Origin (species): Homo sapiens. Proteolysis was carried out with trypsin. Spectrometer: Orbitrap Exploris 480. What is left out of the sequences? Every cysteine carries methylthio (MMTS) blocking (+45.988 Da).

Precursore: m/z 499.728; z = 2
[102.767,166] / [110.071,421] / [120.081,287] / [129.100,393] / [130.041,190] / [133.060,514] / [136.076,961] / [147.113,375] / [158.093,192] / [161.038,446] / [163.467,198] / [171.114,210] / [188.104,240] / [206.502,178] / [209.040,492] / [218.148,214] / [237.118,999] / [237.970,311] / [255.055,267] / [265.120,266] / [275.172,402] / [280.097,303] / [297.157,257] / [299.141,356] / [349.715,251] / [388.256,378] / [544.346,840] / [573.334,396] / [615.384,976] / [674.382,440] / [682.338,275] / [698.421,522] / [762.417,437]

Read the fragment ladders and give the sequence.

Precursor at m/z 499.728 and 2+, hence neutral mass 997.441 Da.

Take water plus a proton (19.018) as the start and read the y series from the C-terminus:
y1 147.113: +128.095 = K
y2 218.148: +71.035 = A
y3 275.172: +57.024 = G
y4 388.256: +113.084 = L/I
y ion 544.346: +156.090 = a gap that fits R, or G + V (order open)
y ion 615.384: +71.038 = A
y ion 762.417: +147.033 = M(+15.99)
From the last y ion up to MH+: 236.03 = a gap that fits C(+45.99) + S (order open)

Putting the steps together: <236.03>M[+15.9949]A<156.090>LGAK. This is not a full sequence. L is written for L/I.

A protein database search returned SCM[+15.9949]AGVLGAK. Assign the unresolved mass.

236.03 Da is SC[+45.9877], whose residues add up to 236.029.
156.090 Da is GV, whose residues add up to 156.090.
Calculated mass 997.439 Da; observed 997.441 Da.

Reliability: 99%
Labelled peaks:
615.38 y7
544.35 y6
698.42 y8-CH4SO
209.04 a2
762.42 y8
275.17 y3
388.26 y4
147.11 y1
218.15 y2